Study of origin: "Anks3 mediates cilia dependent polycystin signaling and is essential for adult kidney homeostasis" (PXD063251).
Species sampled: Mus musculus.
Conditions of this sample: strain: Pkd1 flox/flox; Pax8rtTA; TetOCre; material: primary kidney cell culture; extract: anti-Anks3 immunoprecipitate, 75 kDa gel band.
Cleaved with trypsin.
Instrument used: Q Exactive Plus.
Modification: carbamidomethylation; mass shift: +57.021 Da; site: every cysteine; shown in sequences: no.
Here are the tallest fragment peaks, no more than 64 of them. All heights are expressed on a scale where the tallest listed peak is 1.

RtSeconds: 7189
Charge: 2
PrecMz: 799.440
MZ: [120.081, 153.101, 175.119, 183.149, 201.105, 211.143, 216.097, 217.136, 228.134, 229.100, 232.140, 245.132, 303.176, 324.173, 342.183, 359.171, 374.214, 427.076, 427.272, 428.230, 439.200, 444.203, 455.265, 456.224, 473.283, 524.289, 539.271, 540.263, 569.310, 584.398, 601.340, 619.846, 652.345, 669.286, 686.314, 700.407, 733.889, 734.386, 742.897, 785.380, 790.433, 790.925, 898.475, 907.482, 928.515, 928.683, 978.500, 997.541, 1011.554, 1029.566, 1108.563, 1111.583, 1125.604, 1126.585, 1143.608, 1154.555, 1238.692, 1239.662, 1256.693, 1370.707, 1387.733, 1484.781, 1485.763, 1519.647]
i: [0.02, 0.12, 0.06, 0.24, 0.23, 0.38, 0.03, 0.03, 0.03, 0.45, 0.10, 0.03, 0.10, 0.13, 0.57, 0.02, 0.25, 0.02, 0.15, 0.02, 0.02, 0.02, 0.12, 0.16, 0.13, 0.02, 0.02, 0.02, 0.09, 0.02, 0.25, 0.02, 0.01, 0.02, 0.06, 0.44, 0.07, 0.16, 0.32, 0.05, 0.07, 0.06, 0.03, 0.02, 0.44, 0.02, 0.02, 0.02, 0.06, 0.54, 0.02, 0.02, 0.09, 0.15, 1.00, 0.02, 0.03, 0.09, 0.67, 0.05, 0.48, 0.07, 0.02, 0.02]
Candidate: LPMLNTEVVQVAAGR
Confidence in the match: confident
Next best: none found
Formula: C69H120N20O21S
Intensity explained: 95%
Cleavages seen: 13 of 14
Organism: Mus musculus
Stretches of unproven order: E7-V8
Identified fragments: 175.119 y1 | 232.140 y2 | 303.176 y3 | 374.214 y4 | 473.283 y5 | 601.340 y6 | 700.407 y7 | 928.515 y9 | 1029.566 y10 | 1143.608 y11 | 1256.693 y12 | 1387.733 y13 | 1484.781 y14 | 742.897 y14²⁺ | 211.143 b2 | 342.183 b3 | 455.265 b4 | 569.310 b5 | 898.475 b8 | 997.541 b9 | 1125.604 b10 | 1011.554 y10-H2O | 1126.585 y11-NH3 | 1238.692 y12-H2O | 1239.662 y12-NH3 | 619.846 y12-H2O²⁺ | 1370.707 y13-NH3 | 733.889 y14-H2O²⁺ | 734.386 y14-NH3²⁺ | 324.173 b3-H2O | 652.345 b6-H2O | 1108.563 b10-NH3 | 183.149 a2 | 427.272 a4 | 790.433 prec-H2O²⁺ | 790.925 prec-NH3²⁺ | 201.105 internal PM-CO | 216.097 internal NT | 217.136 internal ML-CO | 228.134 internal LN | 229.100 internal PM | 245.132 internal ML | 359.171 internal MLN | 456.224 internal PMLN | 686.314 internal PMLNTE